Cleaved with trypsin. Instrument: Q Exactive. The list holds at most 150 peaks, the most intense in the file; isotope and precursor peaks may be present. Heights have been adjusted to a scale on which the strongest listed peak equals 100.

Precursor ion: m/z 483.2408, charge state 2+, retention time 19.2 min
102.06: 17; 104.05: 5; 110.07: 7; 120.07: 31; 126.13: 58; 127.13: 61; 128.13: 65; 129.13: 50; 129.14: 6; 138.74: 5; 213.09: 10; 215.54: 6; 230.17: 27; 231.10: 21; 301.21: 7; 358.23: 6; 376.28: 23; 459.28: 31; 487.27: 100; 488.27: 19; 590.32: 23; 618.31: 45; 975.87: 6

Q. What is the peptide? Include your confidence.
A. (+229.16)-AGEMVET
Chance of being right: 99%

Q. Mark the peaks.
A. 120.07 y1 +T, 301.21 b1 +(+229.16)-A, 358.23 b2 +G, 487.27 b3 +E, 618.31 b4 +M, 102.06 y1-H2O, 231.10 y2-H2O, 459.28 a3, 590.32 a4, 104.05 M immonium, 230.17 whole tag, 126.13 reporter ion, 127.13 reporter ion, 128.13 reporter ion, 129.13 reporter ion, 129.14 reporter ion, 488.27 b3 isotope

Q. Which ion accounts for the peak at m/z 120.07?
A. m/z 120.07 represents y1, namely the last residue (T), charge 1+.